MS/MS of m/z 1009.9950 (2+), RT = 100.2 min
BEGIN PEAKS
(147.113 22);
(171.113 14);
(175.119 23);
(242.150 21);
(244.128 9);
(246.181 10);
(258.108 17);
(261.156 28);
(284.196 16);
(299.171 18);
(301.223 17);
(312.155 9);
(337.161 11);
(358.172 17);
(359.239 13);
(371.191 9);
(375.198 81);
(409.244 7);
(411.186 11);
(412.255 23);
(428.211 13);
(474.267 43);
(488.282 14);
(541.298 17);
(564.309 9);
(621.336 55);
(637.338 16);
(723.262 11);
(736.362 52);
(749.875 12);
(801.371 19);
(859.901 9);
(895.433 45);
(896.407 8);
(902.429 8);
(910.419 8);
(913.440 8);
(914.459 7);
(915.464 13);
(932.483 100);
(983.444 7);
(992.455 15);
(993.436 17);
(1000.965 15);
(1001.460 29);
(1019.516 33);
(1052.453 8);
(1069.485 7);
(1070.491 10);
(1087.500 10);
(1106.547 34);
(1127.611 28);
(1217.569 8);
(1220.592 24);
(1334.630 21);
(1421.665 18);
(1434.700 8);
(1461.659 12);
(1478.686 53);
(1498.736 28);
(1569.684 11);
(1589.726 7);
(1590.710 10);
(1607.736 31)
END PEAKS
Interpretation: LGLQEGSNNSSPVDFVNNK
Estimated confidence: 99%
Modifications: none; Calculated monoisotopic mass: 2017.9705 Da; Explained intensity: 71%; Backbone bonds with an ion: 16 of 18; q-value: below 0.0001; Source protein: Sperm-associated antigen 5 (SPAG5, Q96R06); Location: 56-74; Order not fixed by the main ion series: L1-G2, P12-V13
Ions assigned: {"y1": 147.113, "b2": 171.113, "int LQ": 242.150, "y2-NH3": 244.128, "int QE": 258.108, "y2": 261.156, "b3": 284.196, "int GLQ": 299.171, "int PVD": 312.155, "y3-NH3": 358.172, "int LQE": 371.191, "y3": 375.198, "b4": 412.255, "int GLQE": 428.211, "y4": 474.267, "b5": 541.298, "y5": 621.336, "y6": 736.362, "b9-H2O": 895.433, "b9-NH3": 896.407, "b9": 913.440, "y8-NH3": 915.464, "y8": 932.483, "b10-NH3": 983.444, "y9": 1019.516, "b11-H2O": 1069.485, "b11-H2O isotope": 1070.491, "b11": 1087.500, "y10": 1106.547, "y11": 1220.592, "y12": 1334.630, "y13": 1421.665, "y14-NH3": 1461.659, "y14": 1478.686, "y15-H2O": 1589.726, "y15-NH3": 1590.710, "y15": 1607.736}

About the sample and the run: The study covers Homo sapiens and Mus musculus. Proteolytic enzyme: trypsin. Spectra from Q Exactive.